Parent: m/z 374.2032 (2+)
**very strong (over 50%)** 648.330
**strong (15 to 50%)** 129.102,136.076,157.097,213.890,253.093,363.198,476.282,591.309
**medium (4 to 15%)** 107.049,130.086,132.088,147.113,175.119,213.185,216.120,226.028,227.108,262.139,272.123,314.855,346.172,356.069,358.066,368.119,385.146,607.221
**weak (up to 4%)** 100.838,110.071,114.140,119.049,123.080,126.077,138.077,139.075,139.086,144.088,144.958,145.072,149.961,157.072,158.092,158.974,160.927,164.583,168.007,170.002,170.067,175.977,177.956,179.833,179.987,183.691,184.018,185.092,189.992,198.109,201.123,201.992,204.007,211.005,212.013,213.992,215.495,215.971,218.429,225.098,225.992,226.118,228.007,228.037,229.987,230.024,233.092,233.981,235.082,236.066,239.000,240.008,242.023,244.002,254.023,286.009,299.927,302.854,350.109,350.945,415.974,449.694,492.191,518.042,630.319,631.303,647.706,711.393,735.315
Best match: VGDLSTR
How sure: high, 98%
Modified residues: none
Molecular formula: C30H54N10O12
Mass error: -0.6 ppm
Explained intensity: 47%
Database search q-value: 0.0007
Protein's organism: Synechocystis sp.
Assigned peaks: 129.102: a_2, 139.086: b_2-H2O, 157.097: b_2, 158.092: y_1-NH3, 175.119: y_1, 201.123: internal LS, 272.123: b_3, 346.172: y_3-NH3, 363.198: y_3, 476.282: y_4, 591.309: y_5, 630.319: y_6-H2O, 631.303: y_6-NH3, 648.330: y_6

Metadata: Sample origin: Synechocystis sp. PCC 6803. The study combined ribosome profiling and deep proteomics to identify nested genes in the cyanobacterium Synechocystis sp. PCC 6803. FLAG-tagged proteins, including nested-gene products and their host-gene products, with sfGFP-FLAG as control, were expressed from a rhamnose-inducible plasmid and subjected to anti-FLAG co-immunoprecipitation in triplicate. The sample: strain: PCC 6803 wild type; material: cells; genotype: wild type carrying rhamnose-inducible FLAG-tagged protein plasmid; medium: CD medium, high-density cultivation; time: 24 h after rhamnose induction; extract: anti-FLAG co-immunoprecipitation eluate. Digestion was done with trypsin. Measurements were performed with Q Exactive HF as the instrument. Fragments with a clear isotope pattern were recalculated as singly charged ions.